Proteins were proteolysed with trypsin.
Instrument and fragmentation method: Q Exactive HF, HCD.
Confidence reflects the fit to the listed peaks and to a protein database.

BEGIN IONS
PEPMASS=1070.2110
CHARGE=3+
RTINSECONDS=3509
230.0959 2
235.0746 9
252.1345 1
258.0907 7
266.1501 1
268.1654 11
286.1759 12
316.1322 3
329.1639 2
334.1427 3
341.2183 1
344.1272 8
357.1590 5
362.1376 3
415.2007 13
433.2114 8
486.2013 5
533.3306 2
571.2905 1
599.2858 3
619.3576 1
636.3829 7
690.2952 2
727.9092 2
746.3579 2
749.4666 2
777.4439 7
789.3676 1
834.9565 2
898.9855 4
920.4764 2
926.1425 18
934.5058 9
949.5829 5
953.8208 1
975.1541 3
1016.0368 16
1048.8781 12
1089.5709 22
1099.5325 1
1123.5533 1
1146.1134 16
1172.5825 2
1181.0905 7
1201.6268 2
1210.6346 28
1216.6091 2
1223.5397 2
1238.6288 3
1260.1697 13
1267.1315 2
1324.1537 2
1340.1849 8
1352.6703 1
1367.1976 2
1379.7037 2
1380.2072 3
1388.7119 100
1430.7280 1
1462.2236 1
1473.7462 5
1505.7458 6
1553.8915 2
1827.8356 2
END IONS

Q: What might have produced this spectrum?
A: VVSM[+15.9949]PC[+57.0215]VELFYAQDVAYRDTVLPPGLPR - 99%

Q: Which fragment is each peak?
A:
internal-PC[+57.0215]-CO 230.0959
internal-SM[+15.9949] 235.0746
internal-PPG 252.1345
internal-PC[+57.0215] 258.0907
b3-H2O 268.1654
b3 286.1759
internal-VSM[+15.9949]-H2O 316.1322
internal-VSM[+15.9949] 334.1427
internal-PC[+57.0215]V 357.1590
b4-H2O 415.2007
b4 433.2114
internal-PC[+57.0215]VE 486.2013
internal-PC[+57.0215]VEL 599.2858
y6-NH3 619.3576
y6 636.3829
b6 690.2952
y13^2 727.9092
internal-PC[+57.0215]VELF 746.3579
y7 749.4666
y14^2 777.4439
b7 789.3676
y15^2 834.9565
y16^2 898.9855
y17^2 934.5058
y9 949.5829
y25^3 975.1541
y18^2 1016.0368
precursor-CH4SO^3 1048.8781
y19^2 1089.5709
y20^2 1146.1134
y21-H2O^2 1201.6268
y21^2 1210.6346
y22^2 1260.1697
y23^2 1340.1849
y24-H2O^2 1379.7037
y24-NH3^2 1380.2072
y24^2 1388.7119
y25^2 1462.2236
y26-CH4SO^2 1473.7462
y26^2 1505.7458
y14 1553.8915